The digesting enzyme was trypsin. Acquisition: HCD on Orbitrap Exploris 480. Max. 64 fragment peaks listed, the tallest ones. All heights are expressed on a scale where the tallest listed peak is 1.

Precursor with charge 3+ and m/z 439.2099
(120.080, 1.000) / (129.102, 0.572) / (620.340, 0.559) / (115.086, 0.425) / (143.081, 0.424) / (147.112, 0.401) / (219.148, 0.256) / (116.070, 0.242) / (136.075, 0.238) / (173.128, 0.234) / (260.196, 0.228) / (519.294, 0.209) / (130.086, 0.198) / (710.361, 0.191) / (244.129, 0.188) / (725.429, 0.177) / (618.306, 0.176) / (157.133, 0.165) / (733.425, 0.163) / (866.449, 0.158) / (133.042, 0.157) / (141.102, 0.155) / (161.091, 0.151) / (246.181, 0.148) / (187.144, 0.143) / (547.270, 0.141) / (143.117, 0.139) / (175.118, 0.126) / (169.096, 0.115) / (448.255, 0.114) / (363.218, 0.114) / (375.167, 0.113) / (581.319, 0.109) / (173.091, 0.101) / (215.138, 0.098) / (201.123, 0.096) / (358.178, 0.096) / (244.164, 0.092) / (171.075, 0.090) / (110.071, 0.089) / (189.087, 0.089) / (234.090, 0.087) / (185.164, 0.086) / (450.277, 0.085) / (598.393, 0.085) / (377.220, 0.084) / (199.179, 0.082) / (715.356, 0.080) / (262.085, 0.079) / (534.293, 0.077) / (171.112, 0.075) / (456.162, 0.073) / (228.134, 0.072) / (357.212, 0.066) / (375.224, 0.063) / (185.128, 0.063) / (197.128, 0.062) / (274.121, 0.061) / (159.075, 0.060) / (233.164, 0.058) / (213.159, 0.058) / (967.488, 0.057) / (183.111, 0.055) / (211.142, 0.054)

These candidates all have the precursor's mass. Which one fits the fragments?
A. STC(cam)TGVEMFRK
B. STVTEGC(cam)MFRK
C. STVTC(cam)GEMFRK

Candidate A. In terms of matched b and y ions, the counts are 7 for A, 4 for B and 5 for C.

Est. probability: 0.99
Fragment assignments: 120.080 (imm. F), 129.102 (y1-H2O), 130.086 (y1-NH3), 133.042 (imm. C(cam)), 147.112 (y1), 161.091 (a2), 171.075 (b2-H2O), 189.087 (b2), 450.277 (y3), 581.319 (y4), 710.361 (y5), 866.449 (y7), 967.488 (y8)
Further peaks fit a co-eluting peptide: AAITAAMVK, charge 2, m/z 438.26; its peaks: 143.081 (b2), 246.181 (y2), 357.212 (b4), 377.220 (y3), 448.255 (y4), 519.294 (y5), 620.340 (y6), 733.425 (y7)